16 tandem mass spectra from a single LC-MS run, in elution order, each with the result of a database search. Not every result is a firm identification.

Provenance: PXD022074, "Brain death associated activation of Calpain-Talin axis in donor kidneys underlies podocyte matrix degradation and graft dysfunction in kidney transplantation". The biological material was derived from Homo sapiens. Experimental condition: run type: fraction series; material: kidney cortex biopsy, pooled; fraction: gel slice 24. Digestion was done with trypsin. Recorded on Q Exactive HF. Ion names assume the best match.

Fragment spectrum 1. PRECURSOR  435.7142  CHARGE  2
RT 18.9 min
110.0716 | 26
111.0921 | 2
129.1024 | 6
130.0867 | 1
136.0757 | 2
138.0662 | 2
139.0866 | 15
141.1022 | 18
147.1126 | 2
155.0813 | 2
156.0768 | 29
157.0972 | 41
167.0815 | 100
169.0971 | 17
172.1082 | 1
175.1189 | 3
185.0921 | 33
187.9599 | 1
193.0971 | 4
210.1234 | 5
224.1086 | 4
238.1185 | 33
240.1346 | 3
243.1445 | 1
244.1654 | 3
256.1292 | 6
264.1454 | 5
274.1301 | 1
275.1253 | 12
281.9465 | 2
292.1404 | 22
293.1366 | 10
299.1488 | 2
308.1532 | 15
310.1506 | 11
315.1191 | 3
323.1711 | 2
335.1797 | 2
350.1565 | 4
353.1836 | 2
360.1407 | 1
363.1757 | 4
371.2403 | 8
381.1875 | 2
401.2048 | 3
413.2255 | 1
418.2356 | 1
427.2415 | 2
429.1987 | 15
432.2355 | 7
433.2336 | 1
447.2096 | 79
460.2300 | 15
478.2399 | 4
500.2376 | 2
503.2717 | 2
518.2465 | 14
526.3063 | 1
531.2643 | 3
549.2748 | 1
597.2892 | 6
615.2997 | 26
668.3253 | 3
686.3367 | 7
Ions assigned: [(156.08, "y1"), (293.14, "y2"), (350.16, "y3"), (447.21, "y4"), (224.11, "y4^2+"), (518.25, "y5"), (615.30, "y6"), (308.15, "y6^2+"), (686.34, "y7"), (185.09, "b2"), (256.13, "b3"), (353.18, "b4"), (138.07, "y1-H2O"), (275.13, "y2-H2O"), (429.20, "y4-H2O"), (167.08, "b2-H2O"), (238.12, "b3-H2O"), (157.10, "a2"), (141.10, "int. AP-CO"), (155.08, "int. PG"), (169.10, "int. AP"), (240.13, "int. APA"), (292.14, "int. PGH"), (323.17, "int. PAPG"), (363.18, "int. APGH"), (460.23, "int. PAPGH"), (110.07, "H immonium")]
Best match: [Delta:H(2)C(2)]-ASAPAPGHH - good, 90%
Matched intensity: 82%; Cleavages seen: 7 of 8; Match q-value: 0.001; Precursor neutral mass: 869.414 Da

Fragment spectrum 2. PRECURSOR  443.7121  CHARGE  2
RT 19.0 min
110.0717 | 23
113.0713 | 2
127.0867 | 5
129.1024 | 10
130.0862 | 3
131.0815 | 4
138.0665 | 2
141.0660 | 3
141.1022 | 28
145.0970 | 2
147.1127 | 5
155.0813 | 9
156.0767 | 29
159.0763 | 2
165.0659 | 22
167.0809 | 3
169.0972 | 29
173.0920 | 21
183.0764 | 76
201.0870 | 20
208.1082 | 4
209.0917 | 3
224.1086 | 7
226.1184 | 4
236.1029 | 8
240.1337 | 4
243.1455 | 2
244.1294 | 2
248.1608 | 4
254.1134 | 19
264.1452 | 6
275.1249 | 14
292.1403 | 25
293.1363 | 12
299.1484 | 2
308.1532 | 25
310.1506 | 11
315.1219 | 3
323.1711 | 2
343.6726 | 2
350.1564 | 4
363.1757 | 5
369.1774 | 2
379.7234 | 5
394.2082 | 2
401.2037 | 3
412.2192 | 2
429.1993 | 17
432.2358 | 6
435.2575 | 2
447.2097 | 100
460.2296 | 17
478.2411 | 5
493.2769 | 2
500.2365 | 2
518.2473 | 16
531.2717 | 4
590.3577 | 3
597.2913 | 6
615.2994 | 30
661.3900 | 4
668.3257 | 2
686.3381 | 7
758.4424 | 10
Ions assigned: [(156.08, "y1"), (293.14, "y2"), (350.16, "y3"), (447.21, "y4"), (224.11, "y4^2+"), (518.25, "y5"), (615.30, "y6"), (308.15, "y6^2+"), (686.34, "y7"), (343.67, "y7^2+"), (201.09, "b2"), (369.18, "b4"), (138.07, "y1-H2O"), (275.12, "y2-H2O"), (429.20, "y4-H2O"), (183.08, "b2-H2O"), (254.11, "b3-H2O"), (173.09, "a2"), (244.13, "a3"), (127.09, "int. PG-CO"), (131.08, "int. SA-CO"), (141.07, "int. SA-H2O"), (141.10, "int. AP-CO"), (155.08, "int. PG"), (159.08, "int. SA"), (169.10, "int. AP"), (226.12, "int. APG"), (240.13, "int. APA"), (292.14, "int. PGH"), (323.17, "int. PAPG"), (363.18, "int. APGH"), (460.23, "int. PAPGH"), (110.07, "H immonium")]
Best match: [Acetyl]-ASAPAPGHH - good, 90%
Matched intensity: 79%; Cleavages seen: 7 of 8; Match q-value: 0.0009; Precursor neutral mass: 885.410 Da

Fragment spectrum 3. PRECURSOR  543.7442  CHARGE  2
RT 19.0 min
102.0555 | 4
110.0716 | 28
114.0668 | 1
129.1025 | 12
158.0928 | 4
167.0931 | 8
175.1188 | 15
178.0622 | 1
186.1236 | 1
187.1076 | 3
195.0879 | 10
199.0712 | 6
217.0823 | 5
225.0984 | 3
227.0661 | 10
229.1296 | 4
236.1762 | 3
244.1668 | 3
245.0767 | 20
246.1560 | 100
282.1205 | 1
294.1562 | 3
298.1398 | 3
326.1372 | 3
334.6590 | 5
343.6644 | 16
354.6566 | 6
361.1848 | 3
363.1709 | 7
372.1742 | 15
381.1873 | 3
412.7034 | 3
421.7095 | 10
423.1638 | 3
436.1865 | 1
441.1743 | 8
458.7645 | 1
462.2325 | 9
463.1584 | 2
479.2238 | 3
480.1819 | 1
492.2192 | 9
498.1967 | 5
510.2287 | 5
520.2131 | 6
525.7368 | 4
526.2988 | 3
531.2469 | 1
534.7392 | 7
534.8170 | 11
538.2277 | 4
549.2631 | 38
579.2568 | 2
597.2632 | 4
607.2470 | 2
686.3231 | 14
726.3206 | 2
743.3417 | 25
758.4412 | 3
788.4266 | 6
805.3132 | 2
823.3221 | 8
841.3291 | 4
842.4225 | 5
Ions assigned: [(175.12, "y1"), (246.16, "y2"), (361.18, "y3"), (462.23, "y4"), (549.26, "y5"), (686.32, "y6"), (343.66, "y6^2+"), (743.34, "y7"), (372.17, "y7^2+"), (842.42, "y8"), (421.71, "y8^2+"), (479.22, "y9^2+"), (245.08, "b2"), (538.23, "b5"), (841.33, "b8"), (158.09, "y1-NH3"), (229.13, "y2-NH3"), (531.25, "y5-H2O"), (334.66, "y6-H2O^2+"), (726.32, "y7-NH3"), (363.17, "y7-H2O^2+"), (412.70, "y8-H2O^2+"), (227.07, "b2-H2O"), (326.14, "b3-H2O"), (520.21, "b5-H2O"), (607.25, "b6-H2O"), (823.32, "b8-H2O"), (102.06, "a1"), (217.08, "a2"), (510.23, "a5"), (534.74, "p-H2O^2+"), (167.09, "int. GH-CO"), (195.09, "int. GH"), (225.10, "int. HS"), (282.12, "int. GHS"), (294.16, "int. VGH"), (381.19, "int. VGHS"), (441.17, "int. HSTD"), (110.07, "H immonium")]
Best match: EDVGHSTDAR - firm, 99%
Matched intensity: 81%; Cleavages seen: 9 of 9; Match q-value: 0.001; Precursor neutral mass: 1085.474 Da; Cleavage: one end was not made by the enzyme

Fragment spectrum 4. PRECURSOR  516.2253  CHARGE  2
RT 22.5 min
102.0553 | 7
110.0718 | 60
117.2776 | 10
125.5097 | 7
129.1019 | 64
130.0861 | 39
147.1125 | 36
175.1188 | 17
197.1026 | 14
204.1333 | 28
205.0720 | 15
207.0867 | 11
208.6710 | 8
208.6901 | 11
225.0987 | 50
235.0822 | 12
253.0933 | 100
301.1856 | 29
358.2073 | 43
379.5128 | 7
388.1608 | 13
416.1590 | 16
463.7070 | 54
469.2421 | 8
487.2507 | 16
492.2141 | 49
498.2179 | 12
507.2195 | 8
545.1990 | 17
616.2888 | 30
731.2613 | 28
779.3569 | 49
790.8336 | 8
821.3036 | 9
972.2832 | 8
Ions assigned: [(147.11, "y1"), (204.13, "y2"), (301.19, "y3"), (358.21, "y4"), (487.25, "y5"), (616.29, "y6"), (779.36, "y7"), (253.09, "b2"), (416.16, "b3"), (545.20, "b4"), (731.26, "b6"), (129.10, "y1-H2O"), (130.09, "y1-NH3"), (469.24, "y5-H2O"), (235.08, "b2-H2O"), (225.10, "a2"), (388.16, "a3"), (507.22, "p-H2O^2+"), (102.06, "E immonium"), (110.07, "H immonium")]
Best match: [Formyl]-SHYEEGPGK - fair, 70%; S[Formyl]HYEEGPGK - speculative, 15%
The peaks do not settle the modification site.
Precursor neutral mass: 1030.436 Da

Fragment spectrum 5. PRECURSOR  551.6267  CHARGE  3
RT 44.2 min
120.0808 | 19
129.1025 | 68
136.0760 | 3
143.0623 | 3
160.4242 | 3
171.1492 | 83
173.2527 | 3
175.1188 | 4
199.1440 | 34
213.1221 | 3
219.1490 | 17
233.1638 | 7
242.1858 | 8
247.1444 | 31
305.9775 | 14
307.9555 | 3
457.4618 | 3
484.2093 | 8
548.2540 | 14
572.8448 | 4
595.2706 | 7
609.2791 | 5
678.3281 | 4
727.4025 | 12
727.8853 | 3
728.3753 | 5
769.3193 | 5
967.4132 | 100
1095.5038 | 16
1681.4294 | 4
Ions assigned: [(175.12, "y1"), (595.27, "y4"), (769.32, "y5"), (967.41, "y7"), (484.21, "y7^2+"), (1095.50, "y8"), (548.25, "y8^2+"), (678.33, "y10^2+"), (199.14, "b2"), (171.15, "a2"), (219.15, "int. VF-CO"), (242.19, "int. IK"), (247.14, "int. VF"), (120.08, "F immonium"), (136.08, "Y immonium")]
Best match: VVVFIKPTC[Propionamide]PYC[Carbamidomethyl]R - good, 90%
Matched intensity: 71%; Cleavages seen: 7 of 12; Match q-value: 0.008; Precursor neutral mass: 1651.858 Da

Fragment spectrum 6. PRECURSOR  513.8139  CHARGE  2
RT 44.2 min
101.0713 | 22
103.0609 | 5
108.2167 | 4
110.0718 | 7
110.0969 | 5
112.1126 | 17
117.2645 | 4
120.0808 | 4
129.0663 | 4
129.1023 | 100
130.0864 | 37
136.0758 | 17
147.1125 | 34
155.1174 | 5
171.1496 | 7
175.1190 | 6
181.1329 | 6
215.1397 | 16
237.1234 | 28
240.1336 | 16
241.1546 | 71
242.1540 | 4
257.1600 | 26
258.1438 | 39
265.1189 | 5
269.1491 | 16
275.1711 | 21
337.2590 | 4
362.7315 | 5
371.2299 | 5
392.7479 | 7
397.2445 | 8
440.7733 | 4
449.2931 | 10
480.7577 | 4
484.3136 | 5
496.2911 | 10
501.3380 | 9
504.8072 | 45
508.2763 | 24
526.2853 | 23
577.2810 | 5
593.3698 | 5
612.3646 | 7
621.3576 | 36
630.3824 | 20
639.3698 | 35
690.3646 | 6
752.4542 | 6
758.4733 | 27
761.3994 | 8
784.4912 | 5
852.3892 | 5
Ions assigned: [(147.11, "y1"), (275.17, "y2"), (501.34, "y4"), (630.38, "y5"), (758.47, "y6"), (269.15, "b2"), (397.24, "b3"), (526.29, "b4"), (639.37, "b5"), (752.45, "b6"), (129.10, "y1-H2O"), (130.09, "y1-NH3"), (257.16, "y2-H2O"), (258.14, "y2-NH3"), (371.23, "y3-NH3"), (484.31, "y4-NH3"), (612.36, "y5-H2O"), (508.28, "b4-H2O"), (621.36, "b5-H2O"), (241.15, "a2"), (504.81, "p-H2O^2+"), (101.07, "Q immonium")]
Best match: [Delta:H(2)C(2)]-ELKELIQK - good, 85%
Matched intensity: 72%; Cleavages seen: 6 of 7; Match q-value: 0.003; Precursor neutral mass: 1025.613 Da

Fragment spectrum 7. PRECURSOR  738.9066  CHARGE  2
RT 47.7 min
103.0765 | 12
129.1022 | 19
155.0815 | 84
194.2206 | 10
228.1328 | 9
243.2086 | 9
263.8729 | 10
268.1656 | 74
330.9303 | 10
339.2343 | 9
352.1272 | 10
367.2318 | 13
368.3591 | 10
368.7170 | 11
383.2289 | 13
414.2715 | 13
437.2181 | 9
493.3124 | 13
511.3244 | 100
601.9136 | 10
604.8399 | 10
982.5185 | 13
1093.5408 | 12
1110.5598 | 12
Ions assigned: [(414.27, "y4"), (511.32, "y5"), (982.52, "y9"), (155.08, "b2"), (268.17, "b3"), (367.23, "b4"), (129.10, "y1-H2O"), (228.13, "int. VQ")]
Best match: [Delta:H(2)C(2)]-AGIVQEDVQPPGLK - tentative, 40%
Precursor neutral mass: 1475.799 Da

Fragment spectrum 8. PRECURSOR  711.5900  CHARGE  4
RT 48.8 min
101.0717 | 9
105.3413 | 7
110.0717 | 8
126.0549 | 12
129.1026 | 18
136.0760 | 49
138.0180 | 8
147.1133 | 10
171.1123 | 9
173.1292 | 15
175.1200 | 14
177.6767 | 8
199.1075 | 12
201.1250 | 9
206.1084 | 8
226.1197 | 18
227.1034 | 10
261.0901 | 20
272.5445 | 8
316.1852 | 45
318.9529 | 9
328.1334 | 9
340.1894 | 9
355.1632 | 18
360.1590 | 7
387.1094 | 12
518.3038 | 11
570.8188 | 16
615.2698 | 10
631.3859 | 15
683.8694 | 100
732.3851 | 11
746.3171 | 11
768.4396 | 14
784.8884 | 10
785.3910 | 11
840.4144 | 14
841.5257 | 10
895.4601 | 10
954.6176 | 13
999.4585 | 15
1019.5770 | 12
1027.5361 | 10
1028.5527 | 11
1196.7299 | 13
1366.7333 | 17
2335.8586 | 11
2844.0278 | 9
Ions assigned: [(175.12, "y1"), (518.30, "y5"), (631.39, "y6"), (768.44, "y7"), (1027.54, "y9"), (570.82, "y10^2+"), (1366.73, "y12"), (683.87, "y12^2+"), (784.89, "y14^2+"), (999.46, "y18^2+"), (261.09, "b2"), (360.16, "b3"), (615.27, "b6"), (746.32, "b7"), (732.39, "y13-H2O^2+"), (840.41, "y15-NH3^2+"), (171.11, "int. LG"), (199.11, "int. PT"), (227.10, "int. PE"), (101.07, "Q immonium"), (110.07, "H immonium"), (785.39, "y14^2+ isotope")]
Best match: MEVGPTMVGDEQSDPELMQHLGASKR at M+1 - good, 90%
Matched intensity: 49%; Cleavages seen: 13 of 25; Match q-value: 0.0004; Precursor neutral mass: 2842.331 Da (M+1 peak)

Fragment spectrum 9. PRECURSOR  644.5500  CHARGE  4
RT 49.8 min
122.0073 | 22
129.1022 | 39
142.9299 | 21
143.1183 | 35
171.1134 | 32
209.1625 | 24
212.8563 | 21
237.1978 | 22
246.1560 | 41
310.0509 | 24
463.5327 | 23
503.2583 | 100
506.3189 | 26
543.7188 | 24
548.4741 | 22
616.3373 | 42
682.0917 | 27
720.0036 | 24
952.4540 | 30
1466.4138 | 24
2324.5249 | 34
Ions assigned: [(246.16, "y2"), (503.26, "y4"), (616.34, "y5"), (952.45, "y16^2+"), (171.11, "b2"), (143.12, "a2")]
Best match: VATFHDC[Carbamidomethyl]EDAARELQSQIQEAR at M+1 - speculative, 25%; VATFHDC[Carbamidomethyl]EDAARELQ[Deamidated]SQIQEAR - speculative, 20%; VATFHDC[Carbamidomethyl]EDAARELQSQ[Deamidated]IQEAR - speculative, 15%
A deamidated peptide is hard to tell from a heavier isotope of the unmodified one.
Precursor neutral mass: 2574.171 Da (M+1 peak)

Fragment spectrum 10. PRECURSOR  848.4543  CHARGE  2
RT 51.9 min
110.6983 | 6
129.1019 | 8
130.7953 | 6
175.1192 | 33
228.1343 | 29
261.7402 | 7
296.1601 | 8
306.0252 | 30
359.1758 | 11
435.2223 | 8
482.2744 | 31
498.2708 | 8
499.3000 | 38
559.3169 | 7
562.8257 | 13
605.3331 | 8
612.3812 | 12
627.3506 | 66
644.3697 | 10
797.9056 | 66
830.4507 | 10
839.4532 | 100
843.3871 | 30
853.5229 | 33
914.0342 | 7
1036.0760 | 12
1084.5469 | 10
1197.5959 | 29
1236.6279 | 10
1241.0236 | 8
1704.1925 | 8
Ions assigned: [(175.12, "y1"), (499.30, "y4"), (612.38, "y5"), (853.52, "y7"), (562.83, "y9^2+"), (627.35, "y10^2+"), (843.39, "b7"), (1084.55, "b9"), (1197.60, "b10"), (482.27, "y4-NH3"), (296.16, "b3-H2O"), (839.45, "p-H2O^2+"), (228.13, "int. NL")]
Best match: [Acetyl]-LSAEERDQLLPNLR - tentative, 40%
Precursor neutral mass: 1694.894 Da

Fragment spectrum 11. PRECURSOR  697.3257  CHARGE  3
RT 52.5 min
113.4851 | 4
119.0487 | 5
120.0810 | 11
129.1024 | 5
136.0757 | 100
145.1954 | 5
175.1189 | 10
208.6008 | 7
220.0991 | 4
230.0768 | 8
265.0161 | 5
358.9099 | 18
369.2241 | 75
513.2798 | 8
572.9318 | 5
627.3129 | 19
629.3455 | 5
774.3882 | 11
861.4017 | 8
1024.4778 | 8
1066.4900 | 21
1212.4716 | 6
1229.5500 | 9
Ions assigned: [(175.12, "y1"), (369.22, "y3"), (861.40, "y7"), (1024.48, "y8"), (513.28, "b5"), (627.31, "b6"), (774.39, "b7"), (1066.49, "b9"), (1229.55, "b10"), (230.08, "int. N[Deamidated]N"), (120.08, "F immonium"), (136.08, "Y immonium")]
Best match: RALGN[Deamidated]NFYEYYVDDPPR - fair, 70%; RALGNN[Deamidated]FYEYYVDDPPR - speculative, 15%
The peaks do not settle the modification site.
Precursor neutral mass: 2088.955 Da

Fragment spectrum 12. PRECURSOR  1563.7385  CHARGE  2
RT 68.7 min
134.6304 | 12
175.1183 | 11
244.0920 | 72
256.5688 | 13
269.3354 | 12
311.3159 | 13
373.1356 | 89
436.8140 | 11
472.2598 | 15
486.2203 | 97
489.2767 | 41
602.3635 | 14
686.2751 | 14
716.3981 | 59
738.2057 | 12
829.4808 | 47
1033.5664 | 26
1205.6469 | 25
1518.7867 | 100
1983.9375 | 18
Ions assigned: [(175.12, "y1"), (489.28, "y4"), (602.36, "y5"), (716.40, "y6"), (829.48, "y7"), (1033.57, "y9"), (1205.65, "y11"), (1518.79, "y14"), (244.09, "b2"), (373.14, "b3"), (486.22, "b4"), (472.26, "y4-NH3")]
Best match: NEELVSMNVQGDYEPTDATGFININSLR - good, 90%
Matched intensity: 85%; Cleavages seen: 11 of 27; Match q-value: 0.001; Precursor neutral mass: 3125.462 Da; Cleavage: one end was not made by the enzyme

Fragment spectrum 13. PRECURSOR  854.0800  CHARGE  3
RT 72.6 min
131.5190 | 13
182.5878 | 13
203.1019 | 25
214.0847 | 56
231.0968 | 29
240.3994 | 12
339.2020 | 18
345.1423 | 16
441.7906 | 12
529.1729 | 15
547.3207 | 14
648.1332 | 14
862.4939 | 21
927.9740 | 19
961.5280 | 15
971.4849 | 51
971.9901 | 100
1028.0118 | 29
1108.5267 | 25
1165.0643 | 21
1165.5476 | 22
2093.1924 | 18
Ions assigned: [(547.32, "y5"), (862.49, "y8"), (927.97, "y16^2+"), (971.48, "y17^2+"), (1028.01, "y18^2+"), (1165.06, "y20^2+"), (231.10, "b2"), (345.14, "b3"), (203.10, "a2"), (971.99, "y17^2+ isotope")]
Best match: TENC[Carbamidomethyl]LSSC[Carbamidomethyl]VDRFIDTTLAITSR at M+1 - good, 90%
Matched intensity: 58%; Cleavages seen: 7 of 21; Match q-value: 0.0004; Precursor neutral mass: 2559.218 Da (M+1 peak)

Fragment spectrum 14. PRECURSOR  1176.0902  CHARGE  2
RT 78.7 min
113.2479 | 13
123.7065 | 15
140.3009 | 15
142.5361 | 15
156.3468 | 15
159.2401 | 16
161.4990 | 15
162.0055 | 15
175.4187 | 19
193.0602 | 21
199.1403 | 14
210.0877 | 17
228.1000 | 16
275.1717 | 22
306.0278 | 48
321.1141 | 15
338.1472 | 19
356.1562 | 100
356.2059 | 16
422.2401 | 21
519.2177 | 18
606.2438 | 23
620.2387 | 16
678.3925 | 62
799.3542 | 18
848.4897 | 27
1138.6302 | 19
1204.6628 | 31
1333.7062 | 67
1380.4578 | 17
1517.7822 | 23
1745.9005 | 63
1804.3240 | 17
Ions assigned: [(678.39, "y6"), (848.49, "y8"), (1204.66, "y11"), (1333.71, "y12"), (1745.90, "y16"), (228.10, "b2"), (356.16, "b3"), (519.22, "b4"), (606.24, "b5"), (210.09, "b2-H2O"), (338.15, "b3-H2O")]
Best match: [Acetyl]-QGQYSPMAIEEQVAVIYAGVR - tentative, 40%
Precursor neutral mass: 2350.166 Da

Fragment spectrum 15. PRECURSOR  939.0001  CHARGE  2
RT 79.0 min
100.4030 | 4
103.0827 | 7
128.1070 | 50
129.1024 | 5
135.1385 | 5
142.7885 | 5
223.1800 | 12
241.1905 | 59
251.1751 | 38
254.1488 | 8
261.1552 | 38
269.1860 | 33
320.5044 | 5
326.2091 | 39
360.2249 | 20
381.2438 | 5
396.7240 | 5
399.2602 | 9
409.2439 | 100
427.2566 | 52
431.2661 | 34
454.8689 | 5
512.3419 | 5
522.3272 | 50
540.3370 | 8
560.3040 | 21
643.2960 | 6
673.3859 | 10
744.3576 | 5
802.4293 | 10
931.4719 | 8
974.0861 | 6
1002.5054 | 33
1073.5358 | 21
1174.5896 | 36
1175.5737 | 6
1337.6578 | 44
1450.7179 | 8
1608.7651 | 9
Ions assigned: [(261.16, "y3"), (360.22, "y4"), (431.27, "y5"), (560.30, "y6"), (673.39, "y7"), (802.43, "y8"), (931.47, "y9"), (1002.51, "y10"), (1073.54, "y11"), (1174.59, "y12"), (1337.66, "y13"), (1450.72, "y14"), (269.19, "b2"), (326.21, "b3"), (427.26, "b4"), (540.34, "b5"), (129.10, "y1-H2O"), (251.18, "b2-H2O"), (409.24, "b4-H2O"), (522.33, "b5-H2O"), (128.11, "a1"), (241.19, "a2"), (399.26, "a4"), (512.34, "a5")]
Best match: [Acetyl]-LLGTIYTAAEEIEAVGGK - good, 90%
Matched intensity: 89%; Cleavages seen: 14 of 17; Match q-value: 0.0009; Precursor neutral mass: 1875.986 Da

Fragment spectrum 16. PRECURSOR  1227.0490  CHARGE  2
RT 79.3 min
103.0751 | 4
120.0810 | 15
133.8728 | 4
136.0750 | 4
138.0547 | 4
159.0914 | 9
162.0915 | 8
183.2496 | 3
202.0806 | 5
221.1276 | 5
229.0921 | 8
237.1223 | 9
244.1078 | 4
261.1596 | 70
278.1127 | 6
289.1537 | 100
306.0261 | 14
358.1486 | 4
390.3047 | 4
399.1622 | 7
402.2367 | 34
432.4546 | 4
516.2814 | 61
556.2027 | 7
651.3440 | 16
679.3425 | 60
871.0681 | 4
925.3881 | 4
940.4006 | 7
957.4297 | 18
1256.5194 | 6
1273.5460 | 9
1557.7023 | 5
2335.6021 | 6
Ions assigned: [(237.12, "y2"), (289.15, "b2"), (402.24, "b3"), (516.28, "b4"), (679.34, "b5"), (957.43, "b7"), (1273.55, "b10"), (1557.70, "b13"), (940.40, "b7-NH3"), (1256.52, "b10-NH3"), (261.16, "a2"), (651.34, "a5"), (202.08, "int. NS"), (229.09, "int. NN"), (244.11, "int. GW"), (278.11, "int. NY"), (358.15, "int. GWN"), (556.20, "int. NYYD"), (120.08, "F immonium"), (136.08, "Y immonium"), (159.09, "W immonium")]
Best match: [Delta:H(2)C(2)]-VYINYYDMNAANVGWNNSTFA - tentative, 40%
Precursor neutral mass: 2452.083 Da